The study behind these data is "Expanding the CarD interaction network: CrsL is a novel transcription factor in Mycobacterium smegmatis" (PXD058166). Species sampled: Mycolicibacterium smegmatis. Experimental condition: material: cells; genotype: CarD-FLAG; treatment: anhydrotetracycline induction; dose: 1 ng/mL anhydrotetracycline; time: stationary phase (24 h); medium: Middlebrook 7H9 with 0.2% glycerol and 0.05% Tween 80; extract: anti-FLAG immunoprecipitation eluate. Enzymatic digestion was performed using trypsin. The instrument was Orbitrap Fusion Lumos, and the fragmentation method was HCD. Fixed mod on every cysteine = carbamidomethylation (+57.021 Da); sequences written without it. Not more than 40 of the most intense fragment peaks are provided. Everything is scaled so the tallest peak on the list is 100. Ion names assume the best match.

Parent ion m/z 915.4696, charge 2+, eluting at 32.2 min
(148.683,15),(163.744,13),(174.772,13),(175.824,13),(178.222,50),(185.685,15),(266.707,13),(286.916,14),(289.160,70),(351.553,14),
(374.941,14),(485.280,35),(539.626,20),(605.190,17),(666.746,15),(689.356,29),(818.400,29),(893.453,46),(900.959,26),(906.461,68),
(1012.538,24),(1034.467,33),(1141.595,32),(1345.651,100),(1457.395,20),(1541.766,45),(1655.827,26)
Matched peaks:
289.160 y2 +NR
689.356 y6
818.400 y7 +E
1034.467 y9 +SE
1345.651 y12 +PTL
485.280 b4
1012.538 b9
1141.595 b10 +E
1541.766 b14
1655.827 b15 +N
906.461 parent-H2O++
Suggested sequence: ISQRPTLSEETVAENR (90%)
Modified residues: none; Formula: C75H128N24O29; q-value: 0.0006; Protein match: DNA-directed RNA polymerase subunit alpha (rpoA, A0QSL8); Protein's organism: Mycolicibacterium smegmatis; Cleavage: one end was not made by the enzyme; Order not fixed by the main ion series: I1-R4, P5-L7, S8-E9, T11-E14